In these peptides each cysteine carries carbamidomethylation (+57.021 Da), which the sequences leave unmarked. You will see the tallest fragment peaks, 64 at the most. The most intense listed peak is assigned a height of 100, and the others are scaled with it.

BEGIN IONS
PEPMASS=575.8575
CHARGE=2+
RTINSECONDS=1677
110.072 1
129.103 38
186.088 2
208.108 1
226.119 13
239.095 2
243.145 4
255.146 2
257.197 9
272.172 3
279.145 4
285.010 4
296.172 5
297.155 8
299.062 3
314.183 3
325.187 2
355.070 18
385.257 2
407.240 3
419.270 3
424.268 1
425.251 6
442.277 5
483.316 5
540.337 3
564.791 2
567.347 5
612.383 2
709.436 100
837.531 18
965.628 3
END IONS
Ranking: {"ANKKPVQLPR": "99%"}
Elemental formula: C51H91N17O13
Error: +1.9 ppm
Matched intensity: 68%
Taxon: Homo sapiens
Measured neutral mass: 1149.700 Da
Order not shown by the fragments: V6-Q7, P9-R10
Ions assigned: 186.088 b(2), 243.145 internal NK, 255.146 y(2)-17, 257.197 internal KK, 272.172 y(2), 296.172 b(3)-18, 297.155 b(3)-17, 314.183 b(3), 325.187 internal PVQ, 385.257 y(3), 419.270 y(7)^2, 424.268 b(4)-18, 425.251 b(4)-17, 442.277 b(4), 483.316 y(8)^2, 540.337 y(9)^2, 567.347 p-17^2, 612.383 y(5), 709.436 y(6), 837.531 y(7), 965.628 y(8)

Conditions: Sample origin: Homo sapiens. The enzyme used for digestion was trypsin. Fragmentation used: HCD.